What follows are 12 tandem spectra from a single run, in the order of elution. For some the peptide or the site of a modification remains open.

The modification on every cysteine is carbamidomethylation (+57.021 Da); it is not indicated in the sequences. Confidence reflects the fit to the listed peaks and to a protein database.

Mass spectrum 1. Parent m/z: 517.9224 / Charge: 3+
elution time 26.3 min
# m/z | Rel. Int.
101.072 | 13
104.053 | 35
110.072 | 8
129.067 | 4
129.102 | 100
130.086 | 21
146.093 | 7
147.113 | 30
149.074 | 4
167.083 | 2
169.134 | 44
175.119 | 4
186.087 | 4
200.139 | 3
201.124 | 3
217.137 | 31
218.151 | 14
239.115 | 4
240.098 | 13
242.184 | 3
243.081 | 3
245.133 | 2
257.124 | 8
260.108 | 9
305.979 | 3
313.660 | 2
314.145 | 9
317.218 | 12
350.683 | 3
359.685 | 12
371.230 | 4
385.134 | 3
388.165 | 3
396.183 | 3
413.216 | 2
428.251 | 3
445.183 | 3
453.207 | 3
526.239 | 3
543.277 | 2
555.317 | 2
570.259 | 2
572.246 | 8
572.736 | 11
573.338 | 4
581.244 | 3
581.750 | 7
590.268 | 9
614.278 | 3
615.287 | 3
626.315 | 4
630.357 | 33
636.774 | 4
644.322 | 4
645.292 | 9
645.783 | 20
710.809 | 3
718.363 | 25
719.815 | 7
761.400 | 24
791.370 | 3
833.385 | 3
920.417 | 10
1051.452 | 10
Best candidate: LKEGDTM[Oxidation]MGQQVAK [firm, 99%]
Monoisotopic mass: 1550.7433 Da; Mass error: +1.4 ppm; Organism: Homo sapiens; Observed mass: 1550.745 Da
Fragment assignments:
imm Q: 101.072
imm M: 104.053
y1-H2O: 129.102
y1-NH3: 130.086
y1: 147.113
y2-H2O: 200.139
y2-NH3: 201.124
y2: 218.151
b2: 242.184
b6-H2O^2: 313.660
internal GQQ: 314.145
y3: 317.218
b3: 371.230
b7^2: 396.183
internal GQQV: 413.216
b4: 428.251
b5: 543.277
y5: 573.338
b6-H2O: 626.315
y6: 630.357
b6: 644.322
y7: 761.400
b7: 791.370

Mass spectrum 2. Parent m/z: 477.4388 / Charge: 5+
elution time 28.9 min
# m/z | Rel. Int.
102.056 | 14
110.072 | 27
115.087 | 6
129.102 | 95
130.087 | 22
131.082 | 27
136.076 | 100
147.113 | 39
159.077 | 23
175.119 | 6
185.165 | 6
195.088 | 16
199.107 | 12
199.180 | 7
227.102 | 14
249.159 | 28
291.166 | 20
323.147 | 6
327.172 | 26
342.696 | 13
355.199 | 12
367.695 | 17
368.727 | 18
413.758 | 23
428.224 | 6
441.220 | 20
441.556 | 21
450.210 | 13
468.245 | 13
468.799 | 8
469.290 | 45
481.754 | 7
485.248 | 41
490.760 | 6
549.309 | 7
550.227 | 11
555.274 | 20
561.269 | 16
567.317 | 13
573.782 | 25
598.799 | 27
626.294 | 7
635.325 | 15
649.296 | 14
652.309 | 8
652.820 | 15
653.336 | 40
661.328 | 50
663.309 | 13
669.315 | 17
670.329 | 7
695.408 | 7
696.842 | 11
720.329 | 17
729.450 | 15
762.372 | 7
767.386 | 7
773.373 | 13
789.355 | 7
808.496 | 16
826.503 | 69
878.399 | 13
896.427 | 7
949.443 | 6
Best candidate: LYDRDVASAAPEKAENPAGHGSK [firm, 99%]
Monoisotopic mass: 2382.1564 Da; Mass error: +0.5 ppm; Organism: Homo sapiens; Observed mass: 2382.158 Da
Fragment assignments:
imm E: 102.056
imm H: 110.072
y1-H2O: 129.102
y1-NH3: 130.087
internal AS-CO: 131.082
imm Y: 136.076
y1: 147.113
internal AS: 159.077
internal GH: 195.088
internal PE-CO: 199.107
internal PE: 227.102
a2: 249.159
y3: 291.166
b5-H2O^2: 323.147
y7^2: 327.172
internal PEK: 355.199
y4: 428.224
y13^3: 441.220
y13^3 M+1: 441.556
y5: 485.248
internal YDRD: 550.227
internal PEKAE: 555.274
y7-H2O: 635.325
y13-NH3^2: 652.820
y7: 653.336
y13^2: 661.328
b5: 663.309
internal PEKAEN: 669.315
y14^2: 696.842
b6: 762.372
y8: 767.386
y9-H2O: 878.399
y9: 896.427
y10-H2O: 949.443
Looks chimeric with: KPIQEVLK, 2+, precursor 477.80. Ions: b6 695.408, y6 729.450, b7 808.496, y7 826.503

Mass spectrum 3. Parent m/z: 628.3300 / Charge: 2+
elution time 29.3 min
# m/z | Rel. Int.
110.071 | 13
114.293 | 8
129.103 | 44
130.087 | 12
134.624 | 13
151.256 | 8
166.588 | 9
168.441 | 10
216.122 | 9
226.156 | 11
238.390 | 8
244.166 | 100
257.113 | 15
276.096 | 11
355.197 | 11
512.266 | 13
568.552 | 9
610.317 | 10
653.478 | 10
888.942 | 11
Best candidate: KPEDVDTVQPK [good, 90%]
Monoisotopic mass: 1254.6456 Da; Mass error: -0.1 ppm; Organism: Homo sapiens; Observed mass: 1254.645 Da
Fragment assignments:
y1-H2O: 129.103
y1-NH3: 130.087
b2: 226.156
y2: 244.166
b3: 355.197

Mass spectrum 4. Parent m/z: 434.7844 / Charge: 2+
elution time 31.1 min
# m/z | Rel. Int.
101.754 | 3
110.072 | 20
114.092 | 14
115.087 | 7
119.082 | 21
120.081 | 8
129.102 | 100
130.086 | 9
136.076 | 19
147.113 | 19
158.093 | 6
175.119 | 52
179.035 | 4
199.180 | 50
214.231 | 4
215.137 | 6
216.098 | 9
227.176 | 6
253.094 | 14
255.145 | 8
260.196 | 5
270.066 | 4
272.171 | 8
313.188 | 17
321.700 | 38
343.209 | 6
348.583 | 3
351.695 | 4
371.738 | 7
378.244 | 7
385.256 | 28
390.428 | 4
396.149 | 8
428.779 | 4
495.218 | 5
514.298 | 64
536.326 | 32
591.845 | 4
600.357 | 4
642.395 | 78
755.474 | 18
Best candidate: LLKELPR [firm, 99%]
Monoisotopic mass: 867.5542 Da; Mass error: +0.1 ppm; Organism: Homo sapiens; Observed mass: 867.554 Da
Fragment assignments:
y1-NH3: 158.093
y1: 175.119
a2: 199.180
b2: 227.176
y2-NH3: 255.145
y2: 272.171
y5-NH3^2: 313.188
y5^2: 321.700
y6^2: 378.244
y3: 385.256
y4: 514.298
y5: 642.395
y6: 755.474

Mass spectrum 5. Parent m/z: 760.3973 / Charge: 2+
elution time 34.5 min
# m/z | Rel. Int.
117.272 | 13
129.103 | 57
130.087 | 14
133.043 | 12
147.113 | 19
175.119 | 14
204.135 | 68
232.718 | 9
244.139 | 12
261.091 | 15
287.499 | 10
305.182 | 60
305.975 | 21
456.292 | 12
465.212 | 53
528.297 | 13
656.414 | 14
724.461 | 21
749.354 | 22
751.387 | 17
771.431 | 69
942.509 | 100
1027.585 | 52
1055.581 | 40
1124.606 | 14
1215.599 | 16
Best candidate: SRVITVDGNICTGK [firm, 99%]
Monoisotopic mass: 1518.7824 Da; Mass error: -1.6 ppm; Organism: Homo sapiens; Observed mass: 1518.780 Da
Fragment assignments:
y1-H2O: 129.103
y1-NH3: 130.087
imm C(cam): 133.043
y1: 147.113
y2: 204.135
b2: 244.139
y3: 305.182
b4: 456.292
y4: 465.212
b10^2: 528.297
b6: 656.414
y7: 749.354
p-H2O^2: 751.387
b7: 771.431
b9: 942.509
a10: 1027.585
b10: 1055.581
b11: 1215.599

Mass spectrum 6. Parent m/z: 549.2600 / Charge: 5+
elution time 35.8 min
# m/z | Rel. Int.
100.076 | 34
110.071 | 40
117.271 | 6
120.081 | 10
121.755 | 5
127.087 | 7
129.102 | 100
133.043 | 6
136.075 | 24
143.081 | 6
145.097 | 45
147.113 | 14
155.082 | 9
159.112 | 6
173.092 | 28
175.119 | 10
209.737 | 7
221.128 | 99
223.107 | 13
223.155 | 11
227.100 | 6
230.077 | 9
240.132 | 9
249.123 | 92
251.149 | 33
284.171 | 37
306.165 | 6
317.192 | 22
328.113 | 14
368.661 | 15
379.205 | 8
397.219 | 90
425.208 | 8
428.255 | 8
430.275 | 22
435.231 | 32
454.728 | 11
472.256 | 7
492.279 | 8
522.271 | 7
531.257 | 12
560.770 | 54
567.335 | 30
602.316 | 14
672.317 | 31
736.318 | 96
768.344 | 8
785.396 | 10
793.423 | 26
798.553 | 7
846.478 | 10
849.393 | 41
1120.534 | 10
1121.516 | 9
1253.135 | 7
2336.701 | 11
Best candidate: ATAEKVNQDM[Oxidation]CMKVPDDPEHLAAR [tentative, 45%]; alternatively ATAEKVNQDMCM[Oxidation]KVPDDPEHLAAR [tentative, 45%]
Organism: Homo sapiens; Observed mass: 2741.264 Da
Fragment assignments (best match):
imm H: 110.071
imm C(cam): 133.043
a2: 145.097
b2-H2O: 155.082
b2: 173.092
y1: 175.119
y5^2: 284.171
y3: 317.192
internal PDD: 328.113
y7^2: 397.219
y4: 430.275
y8^2: 454.728
y10^2: 560.770
y5: 567.335
y7: 793.423
y10: 1120.534
y19^2: 1121.516

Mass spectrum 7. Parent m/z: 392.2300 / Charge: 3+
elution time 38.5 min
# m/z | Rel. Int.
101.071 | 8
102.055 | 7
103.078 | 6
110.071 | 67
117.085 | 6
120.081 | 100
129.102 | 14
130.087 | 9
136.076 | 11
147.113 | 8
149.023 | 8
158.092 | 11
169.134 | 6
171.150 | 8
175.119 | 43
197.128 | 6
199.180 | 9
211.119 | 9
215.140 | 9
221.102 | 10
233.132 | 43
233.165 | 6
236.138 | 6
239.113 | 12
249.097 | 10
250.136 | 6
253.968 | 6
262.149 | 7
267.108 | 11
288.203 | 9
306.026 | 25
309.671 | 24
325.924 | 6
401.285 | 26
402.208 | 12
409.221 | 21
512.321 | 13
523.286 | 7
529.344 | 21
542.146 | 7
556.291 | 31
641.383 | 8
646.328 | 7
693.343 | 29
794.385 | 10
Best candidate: SSRAPFQIIR [firm, 99%]
Monoisotopic mass: 1173.6618 Da; Mass error: +5.4 ppm; Organism: Homo sapiens; Observed mass: 1173.668 Da
Fragment assignments:
imm Q: 101.071
imm F: 120.081
y1-NH3: 158.092
y1: 175.119
b5^2: 250.136
y2: 288.203
y3: 401.285
b4: 402.208
y4-NH3: 512.321
y4: 529.344
b6: 646.328

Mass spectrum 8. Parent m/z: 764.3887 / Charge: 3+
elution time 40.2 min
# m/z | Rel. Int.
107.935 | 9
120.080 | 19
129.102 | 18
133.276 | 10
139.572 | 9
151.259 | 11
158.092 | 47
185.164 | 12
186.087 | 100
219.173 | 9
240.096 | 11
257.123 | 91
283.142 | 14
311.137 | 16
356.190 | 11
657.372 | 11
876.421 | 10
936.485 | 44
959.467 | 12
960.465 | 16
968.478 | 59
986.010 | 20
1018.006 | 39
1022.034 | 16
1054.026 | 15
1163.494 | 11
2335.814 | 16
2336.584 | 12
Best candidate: NAAVALQEERKDAVALCSM[Oxidation]AK [tentative, 60%]
Observed mass: 2290.144 Da
Fragment assignments:
y1-H2O: 129.102
a2: 158.092
b2: 186.087
b3-NH3: 240.096
b3: 257.123
b4: 356.190
y15^2: 876.421
y17-CH4SO^2: 936.485
y17-H2O^2: 959.467
y17^2: 968.478
y18-CH4SO^2: 986.010
y18^2: 1018.006

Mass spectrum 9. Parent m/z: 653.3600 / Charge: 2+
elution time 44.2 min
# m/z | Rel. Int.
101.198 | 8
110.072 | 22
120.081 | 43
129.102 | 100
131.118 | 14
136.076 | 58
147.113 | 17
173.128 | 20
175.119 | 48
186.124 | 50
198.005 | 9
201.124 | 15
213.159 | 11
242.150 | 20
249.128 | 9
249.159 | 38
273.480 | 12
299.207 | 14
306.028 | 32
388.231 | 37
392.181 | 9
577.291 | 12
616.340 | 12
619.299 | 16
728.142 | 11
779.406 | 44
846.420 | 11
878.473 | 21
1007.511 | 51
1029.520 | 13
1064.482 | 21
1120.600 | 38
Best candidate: GKIEVYLDGGVR [firm, 99%]
Monoisotopic mass: 1304.7089 Da; Mass error: -2.6 ppm; Organism: Homo sapiens; Observed mass: 1304.705 Da
Fragment assignments:
imm Y: 136.076
y1: 175.119
b2: 186.124
b3: 299.207
y4: 388.231
internal EVY: 392.181
y6: 616.340
y7: 779.406
y8: 878.473
y9: 1007.511
y10: 1120.600

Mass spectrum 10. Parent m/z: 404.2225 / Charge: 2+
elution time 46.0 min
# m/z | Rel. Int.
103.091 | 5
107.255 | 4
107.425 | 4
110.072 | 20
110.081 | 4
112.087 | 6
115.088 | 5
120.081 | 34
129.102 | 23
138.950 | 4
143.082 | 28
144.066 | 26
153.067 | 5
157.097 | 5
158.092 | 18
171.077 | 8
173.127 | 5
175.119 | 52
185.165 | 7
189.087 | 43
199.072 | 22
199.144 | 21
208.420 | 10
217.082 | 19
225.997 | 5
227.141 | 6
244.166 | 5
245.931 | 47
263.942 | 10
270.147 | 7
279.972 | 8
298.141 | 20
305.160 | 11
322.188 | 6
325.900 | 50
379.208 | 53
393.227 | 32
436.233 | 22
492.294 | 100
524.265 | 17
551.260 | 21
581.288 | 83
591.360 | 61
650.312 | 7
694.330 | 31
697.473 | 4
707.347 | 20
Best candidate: DTVLGFR [firm, 99%]
Monoisotopic mass: 806.4287 Da; Mass error: +2.2 ppm; Organism: Homo sapiens; Observed mass: 806.430 Da
Fragment assignments:
imm R-NH3: 112.087
imm F: 120.081
y1-NH3: 158.092
y1: 175.119
a2: 189.087
b2-H2O: 199.072
b2: 217.082
b3-H2O: 298.141
y2-NH3: 305.160
y2: 322.188
y3: 379.208
y4: 492.294
y5: 591.360

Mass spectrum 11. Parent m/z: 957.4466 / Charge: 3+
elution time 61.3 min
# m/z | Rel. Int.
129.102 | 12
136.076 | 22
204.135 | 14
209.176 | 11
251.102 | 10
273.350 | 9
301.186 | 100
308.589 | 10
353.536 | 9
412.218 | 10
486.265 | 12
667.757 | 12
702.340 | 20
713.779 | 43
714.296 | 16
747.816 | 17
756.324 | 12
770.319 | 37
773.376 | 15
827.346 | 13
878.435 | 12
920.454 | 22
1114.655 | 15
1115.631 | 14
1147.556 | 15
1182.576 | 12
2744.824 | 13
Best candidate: YSEKCHDFQCALLANLFASEGQPGK [good, 90%]
Monoisotopic mass: 2869.3163 Da; Mass error: +0.6 ppm; Organism: Homo sapiens; Observed mass: 2869.318 Da
Fragment assignments:
y1-H2O: 129.102
imm Y: 136.076
y2: 204.135
b2: 251.102
y3: 301.186
y4-NH3: 412.218
y5: 486.265
y7: 702.340
b11^2: 713.779
b12^2: 770.319
y8: 773.376

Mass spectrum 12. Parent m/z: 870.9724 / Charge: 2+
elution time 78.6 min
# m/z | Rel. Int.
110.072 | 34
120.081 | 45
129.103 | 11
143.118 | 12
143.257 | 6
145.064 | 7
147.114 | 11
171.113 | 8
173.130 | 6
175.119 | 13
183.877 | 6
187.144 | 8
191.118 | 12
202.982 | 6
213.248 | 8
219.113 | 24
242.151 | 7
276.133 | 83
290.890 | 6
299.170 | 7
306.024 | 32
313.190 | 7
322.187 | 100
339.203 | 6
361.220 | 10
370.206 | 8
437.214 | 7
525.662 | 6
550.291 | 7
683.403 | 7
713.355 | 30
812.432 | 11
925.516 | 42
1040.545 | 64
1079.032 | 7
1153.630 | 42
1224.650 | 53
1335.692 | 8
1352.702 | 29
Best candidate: AFGLQAIDLVYIDFR [firm, 99%]
Monoisotopic mass: 1739.9247 Da; Mass error: +3.2 ppm; Organism: Homo sapiens; Observed mass: 1739.930 Da
Fragment assignments:
imm F: 120.081
internal GL-CO: 143.118
internal GL: 171.113
y1: 175.119
a2: 191.118
b2: 219.113
internal LQ: 242.151
b3: 276.133
internal GLQ: 299.170
y2: 322.187
internal GLQA: 370.206
y3: 437.214
y4: 550.291
y5: 713.355
y6: 812.432
y7: 925.516
y8: 1040.545
y9: 1153.630
y10: 1224.650
y11-NH3: 1335.692
y11: 1352.702

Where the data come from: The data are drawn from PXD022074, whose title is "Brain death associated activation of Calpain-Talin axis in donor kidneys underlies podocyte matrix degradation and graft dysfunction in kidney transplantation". This one is from Homo sapiens. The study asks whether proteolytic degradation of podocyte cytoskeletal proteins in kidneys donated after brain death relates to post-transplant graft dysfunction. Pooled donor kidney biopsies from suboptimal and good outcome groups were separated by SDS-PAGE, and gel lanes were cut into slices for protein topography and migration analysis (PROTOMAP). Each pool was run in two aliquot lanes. Sample details: run type: fraction series; material: kidney cortex biopsy, pooled; fraction: gel slice 16. Protease for the digest: trypsin. MS used: Q Exactive HF.